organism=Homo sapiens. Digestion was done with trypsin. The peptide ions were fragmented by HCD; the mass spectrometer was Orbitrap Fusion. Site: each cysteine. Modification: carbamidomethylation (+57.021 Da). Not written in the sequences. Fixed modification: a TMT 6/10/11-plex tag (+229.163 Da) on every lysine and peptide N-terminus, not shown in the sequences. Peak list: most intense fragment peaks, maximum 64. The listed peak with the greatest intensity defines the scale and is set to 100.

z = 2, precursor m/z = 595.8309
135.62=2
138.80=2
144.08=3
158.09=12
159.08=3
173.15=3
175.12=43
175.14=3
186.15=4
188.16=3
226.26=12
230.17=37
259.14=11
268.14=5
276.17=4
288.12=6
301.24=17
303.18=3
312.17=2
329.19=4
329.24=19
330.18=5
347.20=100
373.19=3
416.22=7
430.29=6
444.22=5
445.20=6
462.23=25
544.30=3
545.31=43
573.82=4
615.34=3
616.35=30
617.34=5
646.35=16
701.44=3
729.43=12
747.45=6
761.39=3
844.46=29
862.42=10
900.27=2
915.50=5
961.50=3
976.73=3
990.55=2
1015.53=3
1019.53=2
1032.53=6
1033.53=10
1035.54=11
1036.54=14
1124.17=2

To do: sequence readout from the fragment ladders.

The 2+ precursor ion, m/z 595.8309, has neutral mass 1189.647 Da.

The y series is read from the C-terminus and starts from water plus a proton (19.018):
y1 175.12: +156.10 = R
y2 276.17: +101.05 = T
y3 347.20: +71.03 = A
y4 462.23: +115.03 = a mass that would fit D
y6 646.35: +184.12 = a gap that fits A + L/I (order open)
y8 862.42: +216.07 = a gap that fits D + T, or E + S (order open)
Step from the last y ion to MH+: 328.23 = V with the terminal +229.16

b ladder, read from the N-terminal end, beginning with a proton (1.007):
b1 329.24: +328.23 = V with the terminal +229.16
b2 430.29: +101.05 = T
b3 545.31: +115.02 = D
b4 616.35: +71.04 = A
b5 729.43: +113.08 = L/I
b6 844.46: +115.03 = a mass that would fit D
b7 915.50: +71.04 = A
Remainder from the last b ion to MH+ minus water: 257.14 = a gap that fits R + T (order open)

So far the sequence reads VTDAL[gap 115.03]ATR, with masses in place of the unread parts. L = Leu or Ile.

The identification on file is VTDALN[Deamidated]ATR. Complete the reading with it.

Gap 115.03 -> N[Deamidated] (115.027)
The whole peptide comes to 1189.651 Da, against 1189.647 measured.

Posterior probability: 99%
Assigned peaks:
| m/z | ion |
|---|---|
| 158.09 | y1-NH3 |
| 175.12 | y1 |
| 230.17 | whole tag |
| 259.14 | y2-NH3 |
| 276.17 | y2 |
| 288.12 | internal-TDA |
| 301.24 | a1 |
| 329.19 | y3-H2O |
| 329.24 | b1 |
| 330.18 | y3-NH3 |
| 347.20 | y3 |
| 430.29 | b2 |
| 444.22 | y4-H2O |
| 445.20 | y4-NH3 |
| 462.23 | y4 |
| 545.31 | b3 |
| 616.35 | b4 |
| 646.35 | y6 |
| 701.44 | a5 |
| 729.43 | b5 |
| 844.46 | b6 |
| 862.42 | y8 |
| 915.50 | b7 |